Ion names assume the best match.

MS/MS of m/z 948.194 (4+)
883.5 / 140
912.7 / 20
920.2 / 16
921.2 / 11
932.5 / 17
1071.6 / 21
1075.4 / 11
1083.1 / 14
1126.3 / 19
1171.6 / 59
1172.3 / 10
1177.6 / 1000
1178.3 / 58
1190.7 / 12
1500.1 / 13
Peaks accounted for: 912.7 [y16++], 1071.6 [y28+++], 1177.6 [y31+++]
Matches: {"LM[Oxidation]PGYTINLFEDESPQDQKDSETVSEN[Deamidated]TEEKAK": "outside chance", "LM[Oxidation]PGYTINLFEDESPQDQ[Deamidated]KDSETVSENTEEKAK": "outside chance", "LM[Oxidation]PGYTINLFEDESPQDQKDSETVSENTEEKAK via the M+1 peak": "outside chance", "LM[Oxidation]PGYTINLFEDESPQ[Deamidated]DQKDSETVSENTEEKAK": "outside chance"}

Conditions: Species listed for the study: Mesomycoplasma hyopneumoniae J and Mesomycoplasma hyopneumoniae 7448. The study compares proteome responses to heat and oxidative stress between a pathogenic (7448) and a non-pathogenic (J) strain of Mycoplasma hyopneumoniae. Cultures of each strain were grown under control or stress conditions, with biological replicates each analysed twice by LC-MS/MS. Conditions of this sample: strain: 7448; treatment: control (no stress). Proteolysis: trypsin. Mass spectrometer: LTQ Orbitrap Elite. Fragmentation method: CID. Expect fragment mass errors of up to 0.5 m/z.